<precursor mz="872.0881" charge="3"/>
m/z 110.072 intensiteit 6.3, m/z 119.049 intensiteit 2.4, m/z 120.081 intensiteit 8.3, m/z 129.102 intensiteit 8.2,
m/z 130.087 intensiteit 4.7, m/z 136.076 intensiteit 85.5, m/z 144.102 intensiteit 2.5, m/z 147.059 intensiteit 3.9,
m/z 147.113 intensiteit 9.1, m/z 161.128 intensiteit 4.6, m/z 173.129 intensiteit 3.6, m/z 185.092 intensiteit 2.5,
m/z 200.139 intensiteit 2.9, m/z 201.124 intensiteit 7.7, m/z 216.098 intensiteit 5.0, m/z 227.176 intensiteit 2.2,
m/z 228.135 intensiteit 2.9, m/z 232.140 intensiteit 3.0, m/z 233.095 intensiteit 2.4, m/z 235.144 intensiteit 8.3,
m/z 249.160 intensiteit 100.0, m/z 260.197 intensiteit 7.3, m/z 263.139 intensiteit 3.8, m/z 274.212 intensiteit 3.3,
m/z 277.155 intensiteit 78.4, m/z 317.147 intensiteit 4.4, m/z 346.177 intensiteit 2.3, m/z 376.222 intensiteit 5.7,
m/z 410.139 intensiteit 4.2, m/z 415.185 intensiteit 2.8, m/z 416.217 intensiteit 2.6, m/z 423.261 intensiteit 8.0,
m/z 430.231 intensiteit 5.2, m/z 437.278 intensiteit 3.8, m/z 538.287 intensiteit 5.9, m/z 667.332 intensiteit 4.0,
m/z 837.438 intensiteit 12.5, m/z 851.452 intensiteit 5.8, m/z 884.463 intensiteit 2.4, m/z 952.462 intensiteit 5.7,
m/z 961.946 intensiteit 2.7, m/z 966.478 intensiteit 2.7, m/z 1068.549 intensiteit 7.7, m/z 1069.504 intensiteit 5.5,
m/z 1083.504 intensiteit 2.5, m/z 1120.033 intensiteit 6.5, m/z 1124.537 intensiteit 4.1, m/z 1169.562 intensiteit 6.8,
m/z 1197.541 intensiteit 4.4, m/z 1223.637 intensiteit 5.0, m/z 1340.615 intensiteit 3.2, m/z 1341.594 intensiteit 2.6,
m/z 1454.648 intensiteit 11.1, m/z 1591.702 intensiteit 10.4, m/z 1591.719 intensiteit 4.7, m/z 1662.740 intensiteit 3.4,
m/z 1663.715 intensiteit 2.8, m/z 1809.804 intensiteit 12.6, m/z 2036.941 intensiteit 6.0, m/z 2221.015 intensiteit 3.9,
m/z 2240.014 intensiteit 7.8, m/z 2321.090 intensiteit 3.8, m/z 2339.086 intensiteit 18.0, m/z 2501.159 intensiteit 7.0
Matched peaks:
147.113 → y(1)
260.197 → y(2)
423.261 → y(3)
538.287 → y(4)
667.332 → y(5)
837.438 → y(7)
952.462 → y(8)
1083.504 → y(9)
1197.541 → y(10)
1340.615 → y(11)
1454.648 → y(12)
1591.702 → y(13)
1662.740 → y(14)
1809.804 → y(15)
961.946 → y(16)^2
2036.941 → y(17)
1069.504 → y(18)^2
1120.033 → y(19)^2
1169.562 → y(20)^2
2501.159 → y(21)
277.155 → b(2)
376.222 → b(3)
129.102 → y(1)-H2O
130.087 → y(1)-NH3
2221.015 → y(19)-H2O
2321.090 → y(20)-NH3
249.160 → a(2)
173.129 → int VT-CO
200.139 → int NI-CO
201.124 → int VT
216.098 → int TN
228.135 → int NI
235.144 → int YV-CO
263.139 → int YV
317.147 → int TTN
415.185 → int DGLE
416.217 → int VTTN
430.231 → int TTNI
110.072 → H immonium
120.081 → F immonium
136.076 → Y immonium
Possible identities:
1) IYVTTNIFAHNE(+14.02)NMDGLEDYLK [90%]
PTMs: methylation on E12; Chemical formula: C117H176N28O38S; Theoretical neutral mass: 2613.2421 Da; Mass error: +0.1 ppm; Explained intensity: 83%; Protein match: tRNA hydroxylation protein P1 (trhP1, O32034); Protein's organism: Bacillus subtilis; Observed mass: 2613.242 Da

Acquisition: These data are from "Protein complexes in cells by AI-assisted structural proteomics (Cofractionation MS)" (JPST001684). In terms of species, the sample is from Bacillus subtilis subsp. subtilis str. 168. Experimental condition: strain: 168. Peptides were generated by digestion with trypsin. These spectra were measured on Q Exactive.